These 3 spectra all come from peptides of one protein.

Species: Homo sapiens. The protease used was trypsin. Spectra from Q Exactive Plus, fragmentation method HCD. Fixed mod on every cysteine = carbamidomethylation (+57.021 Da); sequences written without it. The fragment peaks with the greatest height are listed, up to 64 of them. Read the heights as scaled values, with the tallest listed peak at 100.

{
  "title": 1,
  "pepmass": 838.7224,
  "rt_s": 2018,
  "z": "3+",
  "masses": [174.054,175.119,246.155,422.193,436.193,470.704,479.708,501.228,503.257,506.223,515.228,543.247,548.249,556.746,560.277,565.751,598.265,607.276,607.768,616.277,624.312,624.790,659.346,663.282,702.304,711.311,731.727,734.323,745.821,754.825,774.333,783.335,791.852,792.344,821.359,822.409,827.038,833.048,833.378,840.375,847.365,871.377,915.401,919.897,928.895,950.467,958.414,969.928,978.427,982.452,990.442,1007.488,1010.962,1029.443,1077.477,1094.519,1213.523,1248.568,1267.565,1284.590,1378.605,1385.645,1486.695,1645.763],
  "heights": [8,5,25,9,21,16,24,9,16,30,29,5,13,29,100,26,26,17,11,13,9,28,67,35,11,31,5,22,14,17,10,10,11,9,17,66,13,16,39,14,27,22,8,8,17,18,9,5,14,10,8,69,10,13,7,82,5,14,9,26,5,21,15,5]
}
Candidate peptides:
  NNYRNAHSATTW[+3.9949]SGQYVGGAEAR [90%]
Interpreted peaks: {"175.119": "y1", "246.155": "y2", "470.704": "b8-17^2", "503.257": "y5", "506.223": "b9-17^2", "543.247": "y6-17", "548.249": "b4", "556.746": "b10-17^2", "560.277": "y6", "607.276": "b11-17^2", "659.346": "y7", "702.304": "b12-17^2", "745.821": "b13-17^2", "774.333": "b14-17^2", "822.409": "y8", "833.048": "parent-17^3", "833.378": "parent-17^3 isotope", "919.897": "b16-17^2", "950.467": "y9", "1007.488": "y10", "1094.519": "y11", "1213.523": "b11-17", "1267.565": "y12-17", "1284.590": "y12", "1385.645": "y13", "1486.695": "y14"}

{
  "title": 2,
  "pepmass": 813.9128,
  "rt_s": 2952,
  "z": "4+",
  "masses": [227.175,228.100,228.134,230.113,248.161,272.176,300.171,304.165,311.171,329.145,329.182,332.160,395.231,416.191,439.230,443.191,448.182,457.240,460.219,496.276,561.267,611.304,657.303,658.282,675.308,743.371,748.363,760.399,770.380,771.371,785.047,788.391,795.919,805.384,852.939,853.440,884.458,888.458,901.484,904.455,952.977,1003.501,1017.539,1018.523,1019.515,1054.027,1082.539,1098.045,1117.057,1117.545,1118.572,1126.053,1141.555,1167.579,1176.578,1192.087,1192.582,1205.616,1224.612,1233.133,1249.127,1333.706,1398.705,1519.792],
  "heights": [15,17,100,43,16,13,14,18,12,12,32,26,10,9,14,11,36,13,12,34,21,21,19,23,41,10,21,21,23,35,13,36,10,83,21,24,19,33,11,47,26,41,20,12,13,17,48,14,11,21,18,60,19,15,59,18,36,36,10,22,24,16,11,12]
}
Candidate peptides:
  INTQW[+31.9898]LLTSGTTEANAWKSTLVGHDTFTK [90%]
Interpreted peaks: {"227.175": "internal LL", "228.134": "b2", "230.113": "internal TQ", "248.161": "y2", "304.165": "internal W[+31.9898]L-28", "311.171": "b3-18", "329.182": "b3", "332.160": "internal W[+31.9898]L", "395.231": "y3", "439.230": "b4-18", "448.182": "internal TQW[+31.9898]", "457.240": "b4", "460.219": "internal QW[+31.9898]L", "496.276": "y4", "561.267": "internal TQW[+31.9898]L", "611.304": "y5", "657.303": "b5-18", "658.282": "b5-17", "675.308": "b5", "748.363": "y6", "760.399": "y13^2", "770.380": "b6-18", "771.371": "b6-17", "788.391": "b6", "795.919": "y14^2", "805.384": "y7", "852.939": "y15^2", "853.440": "y15^2 isotope", "884.458": "b7-17", "888.458": "y16^2", "901.484": "b7", "904.455": "y8", "952.977": "y17^2", "1003.501": "y18^2", "1017.539": "y9", "1054.027": "y19^2", "1082.539": "y20^2", "1117.057": "y21-18^2", "1117.545": "y21-17^2", "1126.053": "y21^2", "1167.579": "y22-18^2", "1176.578": "y22^2", "1205.616": "y11", "1333.706": "y12", "1398.705": "y25^2", "1519.792": "y13"}

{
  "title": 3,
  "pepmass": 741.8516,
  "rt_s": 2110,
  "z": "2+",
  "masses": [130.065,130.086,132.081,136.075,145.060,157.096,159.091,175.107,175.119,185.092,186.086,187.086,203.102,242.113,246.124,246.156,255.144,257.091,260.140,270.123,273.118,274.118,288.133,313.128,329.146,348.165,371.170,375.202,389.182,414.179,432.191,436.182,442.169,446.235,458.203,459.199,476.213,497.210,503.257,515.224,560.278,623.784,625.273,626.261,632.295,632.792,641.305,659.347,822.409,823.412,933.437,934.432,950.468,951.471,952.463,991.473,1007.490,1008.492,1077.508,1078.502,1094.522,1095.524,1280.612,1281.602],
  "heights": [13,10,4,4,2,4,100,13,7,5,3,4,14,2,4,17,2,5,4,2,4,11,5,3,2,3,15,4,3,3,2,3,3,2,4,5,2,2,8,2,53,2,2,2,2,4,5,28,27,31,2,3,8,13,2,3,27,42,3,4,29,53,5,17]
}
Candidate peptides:
  TTWSGQYVGGAEAR [99%]
Interpreted peaks: {"136.075": "immonium Y", "145.060": "internal SG", "157.096": "internal VG", "159.091": "immonium W", "175.107": "a2", "175.119": "y1", "185.092": "b2-18", "186.086": "internal GQ", "203.102": "b2", "246.124": "internal WS-28", "246.156": "y2", "260.140": "internal TW-28", "270.123": "internal TW-18", "273.118": "internal SGQ", "274.118": "internal WS", "288.133": "internal TW", "329.146": "internal GAEA", "371.170": "b3-18", "375.202": "y3", "389.182": "b3", "436.182": "internal SGQY", "446.235": "y4", "458.203": "b4-18", "459.199": "internal WSGQ", "476.213": "b4", "503.257": "y5", "515.224": "b5-18", "560.278": "y6", "632.295": "y12-17^2", "659.347": "y7", "822.409": "y8", "933.437": "y9-17", "950.468": "y9", "1007.490": "y10", "1094.522": "y11", "1280.612": "y12"}

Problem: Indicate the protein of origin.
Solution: Streptavidin (P22629, Streptomyces avidinii).

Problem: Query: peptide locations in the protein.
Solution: NNYRNAHSATTWSGQYVGGAEAR (105-127), TTWSGQYVGGAEAR (114-127), INTQWLLTSGTTEANAWKSTLVGHDTFTK (128-156).

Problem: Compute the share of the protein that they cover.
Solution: 52 of 183 residues, which is 28%.